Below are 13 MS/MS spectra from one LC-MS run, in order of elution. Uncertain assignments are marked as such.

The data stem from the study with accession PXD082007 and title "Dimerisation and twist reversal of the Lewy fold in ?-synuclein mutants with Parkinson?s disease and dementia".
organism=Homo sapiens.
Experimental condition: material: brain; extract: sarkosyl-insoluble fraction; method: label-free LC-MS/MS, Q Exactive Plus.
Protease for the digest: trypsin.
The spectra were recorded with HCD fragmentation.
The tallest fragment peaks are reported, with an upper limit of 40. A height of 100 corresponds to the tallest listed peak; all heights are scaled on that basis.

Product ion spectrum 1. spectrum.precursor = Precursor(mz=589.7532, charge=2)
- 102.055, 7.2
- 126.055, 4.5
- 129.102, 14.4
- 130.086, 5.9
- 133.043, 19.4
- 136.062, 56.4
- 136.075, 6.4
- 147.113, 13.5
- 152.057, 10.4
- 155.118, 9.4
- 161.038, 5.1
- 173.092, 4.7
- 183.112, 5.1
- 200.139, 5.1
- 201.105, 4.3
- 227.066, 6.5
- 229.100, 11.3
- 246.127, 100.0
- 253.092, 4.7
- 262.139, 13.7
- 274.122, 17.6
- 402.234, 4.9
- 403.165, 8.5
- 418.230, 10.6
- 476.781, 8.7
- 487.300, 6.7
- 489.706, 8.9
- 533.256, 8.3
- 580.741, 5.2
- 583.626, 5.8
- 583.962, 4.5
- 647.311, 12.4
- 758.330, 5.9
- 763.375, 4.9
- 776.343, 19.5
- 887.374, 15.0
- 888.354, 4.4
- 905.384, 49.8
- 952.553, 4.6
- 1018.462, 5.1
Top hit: C[Carbamidomethyl]IEENN[Deamidated]GVDK [about even]; or C[Carbamidomethyl]LEENN[Deamidated]GVDK [about even]
The sequence fits with Ile and with Leu.
Assigned peaks (best match):
147.11 y1
262.14 y2
418.23 y4
533.26 y5
776.34 y7
905.38 y8
1018.46 y9
274.12 b2
403.17 b3
129.10 y1-H2O
130.09 y1-NH3
758.33 y7-H2O
887.37 y8-H2O
888.35 y8-NH3
133.04 a1
246.13 a2
102.06 Imm-E

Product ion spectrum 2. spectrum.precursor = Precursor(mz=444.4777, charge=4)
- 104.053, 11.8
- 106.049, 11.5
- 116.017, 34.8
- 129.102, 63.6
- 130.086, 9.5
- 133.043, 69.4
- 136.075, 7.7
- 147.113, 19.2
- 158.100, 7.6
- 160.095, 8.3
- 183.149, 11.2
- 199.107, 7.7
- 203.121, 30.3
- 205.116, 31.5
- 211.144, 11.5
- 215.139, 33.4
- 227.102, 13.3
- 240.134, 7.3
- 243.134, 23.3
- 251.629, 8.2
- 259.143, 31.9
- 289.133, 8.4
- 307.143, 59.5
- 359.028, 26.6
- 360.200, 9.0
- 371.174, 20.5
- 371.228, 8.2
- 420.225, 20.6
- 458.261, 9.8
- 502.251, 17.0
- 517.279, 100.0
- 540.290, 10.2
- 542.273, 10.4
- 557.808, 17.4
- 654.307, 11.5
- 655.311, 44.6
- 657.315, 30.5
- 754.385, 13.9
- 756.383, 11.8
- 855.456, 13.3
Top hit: LEKSPKPESTC[Carbamidomethyl]PLC[Carbamidomethyl]K selected as M+1 [almost certain]
Assigned peaks:
147.11 y1
307.14 y2
420.23 y3
517.28 y4
259.14 y4 2+
243.13 b2
371.23 b3
458.26 b4
129.10 y1-H2O
130.09 y1-NH3
289.13 y2-H2O
540.29 b10-H2O 2+
215.14 a2
371.17 int C[Carbamidomethyl]PL
133.04 Imm-C(cam)

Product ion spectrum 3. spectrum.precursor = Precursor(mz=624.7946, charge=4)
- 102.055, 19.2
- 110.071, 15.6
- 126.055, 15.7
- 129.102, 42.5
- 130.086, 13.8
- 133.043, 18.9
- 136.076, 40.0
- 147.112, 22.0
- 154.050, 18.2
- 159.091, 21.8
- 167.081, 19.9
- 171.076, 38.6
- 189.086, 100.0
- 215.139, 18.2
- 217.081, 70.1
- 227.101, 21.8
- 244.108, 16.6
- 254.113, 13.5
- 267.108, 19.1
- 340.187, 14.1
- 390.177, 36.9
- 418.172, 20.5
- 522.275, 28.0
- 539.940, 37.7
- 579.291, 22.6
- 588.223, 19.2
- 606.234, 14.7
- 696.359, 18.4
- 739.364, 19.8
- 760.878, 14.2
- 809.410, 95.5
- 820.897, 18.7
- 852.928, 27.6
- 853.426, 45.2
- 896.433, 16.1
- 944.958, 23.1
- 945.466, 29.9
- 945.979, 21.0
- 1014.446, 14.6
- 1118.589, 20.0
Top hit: SETSSNPSSPEIC[Carbamidomethyl]PNKEKPFMK selected as M+2 [highly likely]
Assigned peaks:
147.11 y1
522.28 y4
1118.59 y9
696.36 y11 2+
760.88 y12 2+
809.41 y13 2+
539.94 y13 3+
852.93 y14 2+
896.43 y15 2+
944.96 y16 2+
217.08 b2
606.23 b6
129.10 y1-H2O
130.09 y1-NH3
588.22 b6-H2O
189.09 a2
227.10 int PE
340.19 int PEI
102.06 Imm-E
133.04 Imm-C(cam)
853.43 y14 2+ iso1
945.47 y16 2+ iso1

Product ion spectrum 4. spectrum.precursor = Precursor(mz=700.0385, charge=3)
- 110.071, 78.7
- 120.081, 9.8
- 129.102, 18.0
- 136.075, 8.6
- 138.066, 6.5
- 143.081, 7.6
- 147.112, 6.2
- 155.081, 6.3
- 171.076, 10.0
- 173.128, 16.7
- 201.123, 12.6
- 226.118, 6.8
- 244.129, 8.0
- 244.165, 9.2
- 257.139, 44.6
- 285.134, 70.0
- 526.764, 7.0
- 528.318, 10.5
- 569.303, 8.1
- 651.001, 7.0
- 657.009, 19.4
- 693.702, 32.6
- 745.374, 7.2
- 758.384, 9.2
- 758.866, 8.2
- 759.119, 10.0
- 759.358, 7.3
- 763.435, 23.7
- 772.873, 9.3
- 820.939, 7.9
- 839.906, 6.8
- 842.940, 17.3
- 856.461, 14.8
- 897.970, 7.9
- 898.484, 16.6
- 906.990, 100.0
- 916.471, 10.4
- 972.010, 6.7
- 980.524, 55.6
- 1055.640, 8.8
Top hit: HFTADSALRQQTLPRPMK selected as M+1 [highly likely]
Assigned peaks:
147.11 y1
763.44 y13 2+
820.94 y14 2+
856.46 y15 2+
906.99 y16 2+
980.52 y17 2+
285.13 b2
129.10 y1-H2O
898.48 y16-NH3 2+
972.01 y17-NH3 2+
257.14 a2
693.70 p-H2O 3+
110.07 Imm-H
120.08 Imm-F

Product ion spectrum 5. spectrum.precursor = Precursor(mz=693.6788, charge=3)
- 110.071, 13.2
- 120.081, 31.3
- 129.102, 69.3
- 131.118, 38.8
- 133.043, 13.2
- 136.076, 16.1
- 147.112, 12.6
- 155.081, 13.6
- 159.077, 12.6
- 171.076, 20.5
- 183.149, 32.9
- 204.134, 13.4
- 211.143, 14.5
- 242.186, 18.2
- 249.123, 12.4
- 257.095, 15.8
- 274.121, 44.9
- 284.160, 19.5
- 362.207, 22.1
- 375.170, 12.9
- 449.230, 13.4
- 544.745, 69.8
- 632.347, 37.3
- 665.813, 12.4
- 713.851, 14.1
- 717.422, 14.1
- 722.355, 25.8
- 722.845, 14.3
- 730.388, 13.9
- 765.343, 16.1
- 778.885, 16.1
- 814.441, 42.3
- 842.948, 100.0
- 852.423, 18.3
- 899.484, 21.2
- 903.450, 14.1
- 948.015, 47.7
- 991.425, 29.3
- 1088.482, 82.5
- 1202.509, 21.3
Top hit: LC[Carbamidomethyl]TFILKNPPENSDSGTGK selected as M+1 [almost certain]
Assigned peaks:
147.11 y1
204.13 y2
362.21 y4
449.23 y5
765.34 y8
991.43 y10
1088.48 y11
544.75 y11 2+
1202.51 y12
665.81 y13 2+
722.36 y14 2+
778.89 y15 2+
852.42 y16 2+
274.12 b2
375.17 b3
129.10 y1-H2O
713.85 y14-NH3 2+
730.39 b6-H2O
159.08 int GT
242.19 int LK
249.12 int TF
120.08 Imm-F
133.04 Imm-C(cam)

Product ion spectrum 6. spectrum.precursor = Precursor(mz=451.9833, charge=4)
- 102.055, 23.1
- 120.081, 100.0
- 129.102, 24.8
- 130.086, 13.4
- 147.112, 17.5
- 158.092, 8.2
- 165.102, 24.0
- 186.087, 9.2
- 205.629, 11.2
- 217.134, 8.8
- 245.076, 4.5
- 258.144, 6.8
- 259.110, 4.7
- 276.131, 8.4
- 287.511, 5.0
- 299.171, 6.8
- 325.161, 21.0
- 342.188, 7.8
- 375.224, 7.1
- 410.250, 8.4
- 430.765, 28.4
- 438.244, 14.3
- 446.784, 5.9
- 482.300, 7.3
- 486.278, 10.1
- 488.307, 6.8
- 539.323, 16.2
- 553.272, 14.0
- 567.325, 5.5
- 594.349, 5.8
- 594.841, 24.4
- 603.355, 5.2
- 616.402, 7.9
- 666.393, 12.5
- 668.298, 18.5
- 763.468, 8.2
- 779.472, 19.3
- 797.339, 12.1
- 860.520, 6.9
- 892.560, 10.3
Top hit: EGRIDDEEPFKIVEK selected as M+1 [highly likely]
Assigned peaks:
147.11 y1
375.22 y3
488.31 y4
616.40 y5
763.47 y6
860.52 y7
430.77 y7 2+
287.51 y7 3+
553.27 b14 3+
129.10 y1-H2O
130.09 y1-NH3
258.14 y2-H2O
486.28 y8-H2O 2+
325.16 b3-H2O
438.24 b4-H2O
668.30 b6-H2O
797.34 b7-H2O
102.06 a1
245.08 int DE
120.08 Imm-F

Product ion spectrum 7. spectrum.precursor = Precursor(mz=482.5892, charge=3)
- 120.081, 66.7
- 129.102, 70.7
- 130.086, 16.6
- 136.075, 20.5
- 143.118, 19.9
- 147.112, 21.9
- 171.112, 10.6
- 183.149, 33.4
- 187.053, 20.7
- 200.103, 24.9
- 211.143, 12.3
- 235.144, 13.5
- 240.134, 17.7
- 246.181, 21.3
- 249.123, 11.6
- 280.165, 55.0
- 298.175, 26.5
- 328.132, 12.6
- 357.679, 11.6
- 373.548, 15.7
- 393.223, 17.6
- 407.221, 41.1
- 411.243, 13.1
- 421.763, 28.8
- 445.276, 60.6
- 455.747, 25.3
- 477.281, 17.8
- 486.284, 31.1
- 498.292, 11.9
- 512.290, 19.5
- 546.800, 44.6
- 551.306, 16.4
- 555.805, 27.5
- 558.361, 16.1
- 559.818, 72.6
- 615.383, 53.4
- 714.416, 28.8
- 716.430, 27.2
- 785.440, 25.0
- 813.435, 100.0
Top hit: C[Pyro-carbamidomethyl]ALFEKPRLSNK [about even]
Assigned peaks:
147.11 y1
421.76 y7 2+
486.28 y8 2+
559.82 y9 2+
373.55 y9 3+
411.24 y10 3+
328.13 b3
129.10 y1-H2O
130.09 y1-NH3
477.28 y8-H2O 2+
551.31 y9-NH3 2+
187.05 a2
120.08 Imm-F

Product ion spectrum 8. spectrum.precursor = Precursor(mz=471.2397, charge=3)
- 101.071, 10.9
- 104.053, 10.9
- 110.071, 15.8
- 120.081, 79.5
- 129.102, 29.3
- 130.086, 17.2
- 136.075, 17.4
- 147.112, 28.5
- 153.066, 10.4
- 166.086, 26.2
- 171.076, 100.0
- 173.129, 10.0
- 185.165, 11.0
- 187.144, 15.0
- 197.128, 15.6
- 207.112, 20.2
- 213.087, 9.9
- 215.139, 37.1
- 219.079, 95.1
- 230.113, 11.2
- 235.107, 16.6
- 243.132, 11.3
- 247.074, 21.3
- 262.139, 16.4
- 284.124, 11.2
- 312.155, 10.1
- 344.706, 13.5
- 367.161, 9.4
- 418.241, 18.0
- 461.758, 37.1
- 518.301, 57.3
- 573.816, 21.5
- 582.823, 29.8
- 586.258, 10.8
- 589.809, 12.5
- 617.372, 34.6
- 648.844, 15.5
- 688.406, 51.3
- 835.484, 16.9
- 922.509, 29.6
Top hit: DMELSFAVQRSK selected as M+1 [almost certain]
Assigned peaks:
147.11 y1
518.30 y4
617.37 y5
688.41 y6
344.71 y6 2+
835.48 y7
418.24 y7 2+
922.51 y8
461.76 y8 2+
582.82 y10 2+
247.07 b2
129.10 y1-H2O
130.09 y1-NH3
573.82 y10-H2O 2+
219.08 a2
207.11 int SF-CO
215.14 int EL-CO
235.11 int SF
243.13 int EL
101.07 Imm-Q
104.05 Imm-M
120.08 Imm-F

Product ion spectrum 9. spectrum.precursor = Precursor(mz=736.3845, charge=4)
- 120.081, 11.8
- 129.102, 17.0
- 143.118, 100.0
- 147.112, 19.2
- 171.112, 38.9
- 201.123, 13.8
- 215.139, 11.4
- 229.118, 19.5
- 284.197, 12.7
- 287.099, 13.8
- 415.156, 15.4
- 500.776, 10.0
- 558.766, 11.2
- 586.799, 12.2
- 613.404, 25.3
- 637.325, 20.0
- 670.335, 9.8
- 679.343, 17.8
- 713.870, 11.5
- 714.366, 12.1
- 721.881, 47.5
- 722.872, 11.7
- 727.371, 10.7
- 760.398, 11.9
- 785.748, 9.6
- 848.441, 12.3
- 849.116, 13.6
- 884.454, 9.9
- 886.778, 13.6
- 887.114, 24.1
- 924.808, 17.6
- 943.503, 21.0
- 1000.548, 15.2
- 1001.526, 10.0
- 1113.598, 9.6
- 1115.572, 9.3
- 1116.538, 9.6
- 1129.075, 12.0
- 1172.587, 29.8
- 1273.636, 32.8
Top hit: GIIDSTVSDQRQVVAVTGDGTNDGPALKK selected as M+1 [more likely than not]; or GIIDSTVSDQRQ[Deamidated]VVAVTGDGTNDGPALKK [less likely]; or GIIDSTVSDQ[Deamidated]RQVVAVTGDGTNDGPALKK [less likely]
Either deamidation, or the instrument picked a heavier isotope.
Assigned peaks (best match):
147.11 y1
613.40 y6
1000.55 y10
500.78 y10 2+
1115.57 y11
1273.64 y13
637.33 y13 2+
785.75 y23 3+
848.44 y25 3+
886.78 y26 3+
721.88 y28 4+
171.11 b2
284.20 b3
1172.59 b11
586.80 b11 2+
129.10 y1-H2O
713.87 y15-NH3 2+
143.12 a2
201.12 int TV
229.12 int ID
287.10 int NDG
714.37 y15-NH3 2+ iso1
887.11 y26 3+ iso1

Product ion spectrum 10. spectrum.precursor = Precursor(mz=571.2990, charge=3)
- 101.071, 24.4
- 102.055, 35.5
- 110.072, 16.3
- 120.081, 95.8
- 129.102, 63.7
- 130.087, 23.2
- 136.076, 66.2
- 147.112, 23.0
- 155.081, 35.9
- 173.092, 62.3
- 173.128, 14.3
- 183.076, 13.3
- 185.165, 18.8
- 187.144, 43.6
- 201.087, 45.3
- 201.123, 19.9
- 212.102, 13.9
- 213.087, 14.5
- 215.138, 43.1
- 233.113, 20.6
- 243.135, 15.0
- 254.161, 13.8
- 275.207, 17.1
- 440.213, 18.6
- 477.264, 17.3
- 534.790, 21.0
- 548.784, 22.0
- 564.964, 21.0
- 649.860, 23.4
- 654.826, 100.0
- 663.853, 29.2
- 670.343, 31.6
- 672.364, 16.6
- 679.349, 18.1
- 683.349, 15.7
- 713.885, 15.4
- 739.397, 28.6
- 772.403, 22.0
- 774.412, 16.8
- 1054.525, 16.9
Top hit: AETLELSDLYVSDKK selected as M+1 [highly likely]
Assigned peaks:
147.11 y1
275.21 y2
477.26 y4
739.40 y6
201.09 b2
129.10 y1-H2O
130.09 y1-NH3
183.08 b2-H2O
173.09 a2
564.96 p-H2O 3+
102.06 Imm-E
136.08 Imm-Y

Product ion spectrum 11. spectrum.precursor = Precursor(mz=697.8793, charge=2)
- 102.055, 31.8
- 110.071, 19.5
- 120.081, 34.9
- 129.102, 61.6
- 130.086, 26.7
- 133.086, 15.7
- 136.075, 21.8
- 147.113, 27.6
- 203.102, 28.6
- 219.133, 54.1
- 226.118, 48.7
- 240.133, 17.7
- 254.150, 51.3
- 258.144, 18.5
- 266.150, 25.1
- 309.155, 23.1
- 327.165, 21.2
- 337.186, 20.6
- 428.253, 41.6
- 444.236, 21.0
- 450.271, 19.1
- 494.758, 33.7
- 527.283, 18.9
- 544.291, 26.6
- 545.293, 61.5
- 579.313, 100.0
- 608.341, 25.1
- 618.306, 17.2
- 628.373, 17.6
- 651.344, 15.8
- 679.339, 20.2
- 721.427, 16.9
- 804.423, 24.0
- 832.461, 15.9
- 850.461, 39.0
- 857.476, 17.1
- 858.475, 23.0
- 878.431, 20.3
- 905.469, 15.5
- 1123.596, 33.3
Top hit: GTLPPAALEPQTTV [highly likely]
Assigned peaks:
219.13 y2
545.29 y5
1123.60 y11
608.34 b7
721.43 b8
850.46 b9
527.28 y5-H2O
254.15 b3-H2O
832.46 b9-H2O
240.13 int PAA
266.15 int PPA
309.16 int PQT-H2O
327.17 int PQT
337.19 int PPAA
450.27 int PPAAL
579.31 int PPAALE
102.06 Imm-E

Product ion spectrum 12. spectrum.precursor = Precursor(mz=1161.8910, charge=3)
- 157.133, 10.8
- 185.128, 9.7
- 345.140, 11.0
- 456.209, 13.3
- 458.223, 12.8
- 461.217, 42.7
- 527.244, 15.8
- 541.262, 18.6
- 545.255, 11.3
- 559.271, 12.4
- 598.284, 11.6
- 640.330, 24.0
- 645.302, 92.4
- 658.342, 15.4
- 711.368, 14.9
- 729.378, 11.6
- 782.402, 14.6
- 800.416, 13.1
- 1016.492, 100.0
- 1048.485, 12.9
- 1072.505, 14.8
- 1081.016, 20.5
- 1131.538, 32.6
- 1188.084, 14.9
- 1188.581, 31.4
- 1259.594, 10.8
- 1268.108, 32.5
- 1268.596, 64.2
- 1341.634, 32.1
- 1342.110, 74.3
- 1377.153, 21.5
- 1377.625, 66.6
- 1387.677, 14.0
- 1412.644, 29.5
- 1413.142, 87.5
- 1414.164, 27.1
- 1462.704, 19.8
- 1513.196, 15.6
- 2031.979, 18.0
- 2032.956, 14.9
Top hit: LASGETVAAFC[Carbamidomethyl]LTEPSSGSDAASIRTSAVPSPC[Carbamidomethyl]GK selected as M+2 [highly likely]
Assigned peaks:
461.22 y4
645.30 y6
2031.98 y21
1016.49 y21 2+
1081.02 y22 2+
1131.54 y23 2+
1188.08 y24 2+
1268.11 y25 2+
1341.63 y26 2+
1377.15 y27 2+
1412.64 y28 2+
185.13 b2
458.22 b5
559.27 b6
658.34 b7
729.38 b8
800.42 b9
1072.51 y22-NH3 2+
1259.59 y25-NH3 2+
541.26 b6-H2O
640.33 b7-H2O
711.37 b8-H2O
782.40 b9-H2O
157.13 a2
345.14 int ASGE
1188.58 y24 2+ iso1
1413.14 y28 2+ iso1

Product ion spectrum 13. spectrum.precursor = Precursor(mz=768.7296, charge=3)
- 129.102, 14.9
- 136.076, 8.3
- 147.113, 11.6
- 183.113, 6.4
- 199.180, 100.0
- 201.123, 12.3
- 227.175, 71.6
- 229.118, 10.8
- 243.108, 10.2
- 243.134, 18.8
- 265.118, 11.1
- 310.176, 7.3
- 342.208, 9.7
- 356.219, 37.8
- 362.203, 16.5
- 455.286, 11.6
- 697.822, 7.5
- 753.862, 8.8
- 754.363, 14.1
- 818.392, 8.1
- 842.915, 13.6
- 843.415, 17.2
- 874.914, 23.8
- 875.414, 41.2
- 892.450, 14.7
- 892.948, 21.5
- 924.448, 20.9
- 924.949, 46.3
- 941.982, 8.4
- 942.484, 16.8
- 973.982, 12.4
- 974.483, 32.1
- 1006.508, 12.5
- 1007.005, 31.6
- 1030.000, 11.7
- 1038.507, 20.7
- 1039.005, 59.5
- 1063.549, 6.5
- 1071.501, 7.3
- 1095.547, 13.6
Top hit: ILEVVNQIQDEERM[Oxidation]VQSQK selected as M+2 [highly likely]
Assigned peaks:
147.11 y1
362.20 y3
753.86 y12 2+
874.91 y14 2+
924.45 y15 2+
973.98 y16 2+
1038.51 y17 2+
227.18 b2
356.22 b3
455.29 b4
129.10 y1-H2O
842.92 y14-CH4SO 2+
892.45 y15-CH4SO 2+
941.98 y16-CH4SO 2+
1006.51 y17-CH4SO 2+
1030.00 y17-NH3 2+
199.18 a2
201.12 int EV-CO
229.12 int EV
243.11 int NQ
243.13 int LE
754.36 y12 2+ iso1
843.42 y14-CH4SO 2+ iso1
875.41 y14 2+ iso1
892.95 y15-CH4SO 2+ iso1
924.95 y15 2+ iso1
942.48 y16-CH4SO 2+ iso1
974.48 y16 2+ iso1
1007.01 y17-CH4SO 2+ iso1
1039.01 y17 2+ iso1